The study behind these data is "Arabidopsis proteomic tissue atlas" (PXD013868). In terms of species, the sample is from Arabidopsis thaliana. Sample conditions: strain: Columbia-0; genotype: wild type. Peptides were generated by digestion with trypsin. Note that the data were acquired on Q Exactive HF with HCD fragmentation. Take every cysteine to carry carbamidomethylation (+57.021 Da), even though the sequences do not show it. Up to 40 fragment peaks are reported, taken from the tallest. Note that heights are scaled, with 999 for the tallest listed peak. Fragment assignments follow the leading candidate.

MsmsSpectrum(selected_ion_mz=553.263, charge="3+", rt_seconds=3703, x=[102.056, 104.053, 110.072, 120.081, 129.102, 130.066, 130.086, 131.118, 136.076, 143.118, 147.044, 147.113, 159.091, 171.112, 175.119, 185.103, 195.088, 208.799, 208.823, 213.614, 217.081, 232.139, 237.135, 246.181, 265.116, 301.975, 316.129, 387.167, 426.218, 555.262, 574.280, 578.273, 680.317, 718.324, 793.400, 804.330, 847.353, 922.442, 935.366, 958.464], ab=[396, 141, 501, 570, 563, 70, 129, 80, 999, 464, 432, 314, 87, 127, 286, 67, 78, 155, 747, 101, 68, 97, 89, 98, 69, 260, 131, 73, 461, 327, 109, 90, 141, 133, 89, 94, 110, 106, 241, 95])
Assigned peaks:
175.119  y1
232.139  y2
185.103  y3(2+)
426.218  y4
213.614  y4(2+)
555.262  y5
718.324  y6
316.129  b3-H2O
387.167  b4-H2O
680.317  b7-H2O
793.400  b8-H2O
922.442  b9-H2O
102.056  a1
143.118  AV-CO internal
171.112  AV internal
195.088  HG internal
237.135  VH internal
110.072  immonium H
120.081  immonium F
136.076  immonium Y
Proposed peptide: EGFAVHGIEYEGHGR - 99%
Modified residues: none | Formula: C73H104N22O23 | Calculated mass: 1656.7645 Da | Explained intensity: 57% | Measured neutral mass: 1656.767 Da | Residues the ladder does not order: E1-E9